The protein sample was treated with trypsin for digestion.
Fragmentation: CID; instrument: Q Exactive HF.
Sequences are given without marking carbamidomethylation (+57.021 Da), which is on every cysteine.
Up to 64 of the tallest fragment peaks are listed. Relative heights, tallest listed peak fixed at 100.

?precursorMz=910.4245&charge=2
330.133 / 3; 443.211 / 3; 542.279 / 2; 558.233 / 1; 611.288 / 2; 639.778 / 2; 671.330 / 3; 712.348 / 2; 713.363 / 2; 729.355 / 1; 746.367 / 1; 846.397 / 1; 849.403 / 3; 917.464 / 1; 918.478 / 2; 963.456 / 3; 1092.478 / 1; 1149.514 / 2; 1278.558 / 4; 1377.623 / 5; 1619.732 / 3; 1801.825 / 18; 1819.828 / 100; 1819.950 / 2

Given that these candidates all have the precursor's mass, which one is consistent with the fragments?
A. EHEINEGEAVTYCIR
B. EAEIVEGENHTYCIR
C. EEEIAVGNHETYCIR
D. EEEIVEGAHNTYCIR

The answer is B, EAEIVEGENHTYCIR.

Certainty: very strong, 99%
Peak labels: 1819.828: precursor+, 1377.623: y11+, 1278.558: y10+, 671.330: b6+, 443.211: b4+, 849.403: y6+, 963.456: y7+, 330.133: b3+, 1619.732: y13+, 639.778: y10++, 1149.514: y9+, 611.288: y4+, 542.279: b5+, 712.348: y5+, 1092.478: y8+